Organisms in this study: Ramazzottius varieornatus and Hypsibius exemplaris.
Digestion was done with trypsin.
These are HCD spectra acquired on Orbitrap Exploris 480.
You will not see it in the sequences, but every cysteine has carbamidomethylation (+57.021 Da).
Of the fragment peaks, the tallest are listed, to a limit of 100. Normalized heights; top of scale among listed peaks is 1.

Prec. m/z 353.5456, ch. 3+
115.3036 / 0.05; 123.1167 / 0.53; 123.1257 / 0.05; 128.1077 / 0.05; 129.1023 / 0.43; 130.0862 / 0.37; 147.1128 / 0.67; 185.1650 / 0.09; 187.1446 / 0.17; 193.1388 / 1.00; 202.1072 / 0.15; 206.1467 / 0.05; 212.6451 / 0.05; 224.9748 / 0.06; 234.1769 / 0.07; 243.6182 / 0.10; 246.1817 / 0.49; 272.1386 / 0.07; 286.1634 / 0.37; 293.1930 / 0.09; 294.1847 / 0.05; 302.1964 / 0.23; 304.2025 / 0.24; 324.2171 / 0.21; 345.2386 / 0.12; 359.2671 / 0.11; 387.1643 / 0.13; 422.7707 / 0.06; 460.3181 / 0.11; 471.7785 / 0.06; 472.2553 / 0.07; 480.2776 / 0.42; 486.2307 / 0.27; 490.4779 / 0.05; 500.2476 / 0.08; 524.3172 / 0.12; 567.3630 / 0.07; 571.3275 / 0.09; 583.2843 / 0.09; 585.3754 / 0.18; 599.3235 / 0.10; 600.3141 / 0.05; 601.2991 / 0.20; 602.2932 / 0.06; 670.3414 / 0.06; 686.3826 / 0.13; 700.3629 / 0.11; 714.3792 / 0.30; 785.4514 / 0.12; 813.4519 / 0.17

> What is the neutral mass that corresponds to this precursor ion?
Applying (m/z − 1.00728) × 3 yields 1057.615 Da.

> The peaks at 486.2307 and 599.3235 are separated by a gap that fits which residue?
The observed gap, 113.0928, agrees with the residue mass of leucine or isoleucine (L/I), 113.0841.

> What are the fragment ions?
147.1128 y1+ +K | 246.1817 y2+ +V | 359.2671 y3+ +I | 460.3181 y4+ +T | 422.7707 y7++ +RDL | 480.2776 y8++ +D | 486.2307 b4+ | 243.6182 b4++ | 599.3235 b5+ +L | 700.3629 b6+ +T | 813.4519 b7+ +I | 129.1023 y1-H2O+ | 130.0862 y1-NH3+ | 785.4514 a7+ | 387.1643 int DRD | 500.2476 int DRDL

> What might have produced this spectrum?
VDRDLTIVK (0.99)

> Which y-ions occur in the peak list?
y1, y2, y3, y4, y7 and y8.

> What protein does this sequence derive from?
Aspartate--tRNA ligase, cytoplasmic (RvY_00331-1, A0A1D1UCF3, Ramazzottius varieornatus), residues 70 to 78.

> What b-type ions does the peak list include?
b4, b5, b6 and b7.

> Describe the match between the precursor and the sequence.
Computed m/z 353.5450, giving +1.7 ppm error.